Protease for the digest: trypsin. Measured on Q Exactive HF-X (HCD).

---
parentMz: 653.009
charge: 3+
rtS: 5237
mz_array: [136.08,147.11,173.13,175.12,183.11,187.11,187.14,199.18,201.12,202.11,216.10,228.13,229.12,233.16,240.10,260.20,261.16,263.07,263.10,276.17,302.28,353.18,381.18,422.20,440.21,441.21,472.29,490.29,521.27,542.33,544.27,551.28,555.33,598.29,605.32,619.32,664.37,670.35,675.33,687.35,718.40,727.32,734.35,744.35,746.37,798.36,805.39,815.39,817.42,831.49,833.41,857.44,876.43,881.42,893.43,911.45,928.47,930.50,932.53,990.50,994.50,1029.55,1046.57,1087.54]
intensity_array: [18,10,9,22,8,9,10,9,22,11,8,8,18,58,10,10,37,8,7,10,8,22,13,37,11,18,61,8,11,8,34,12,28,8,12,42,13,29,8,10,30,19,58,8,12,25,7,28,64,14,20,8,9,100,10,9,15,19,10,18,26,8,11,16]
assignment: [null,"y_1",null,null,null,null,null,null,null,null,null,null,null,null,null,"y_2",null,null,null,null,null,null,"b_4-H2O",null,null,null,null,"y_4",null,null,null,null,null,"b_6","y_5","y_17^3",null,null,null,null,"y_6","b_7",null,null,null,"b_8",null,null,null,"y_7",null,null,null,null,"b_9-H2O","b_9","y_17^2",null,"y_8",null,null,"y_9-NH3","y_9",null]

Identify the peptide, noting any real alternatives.
1. TPAEAQEAINTLLDTELK - 0.99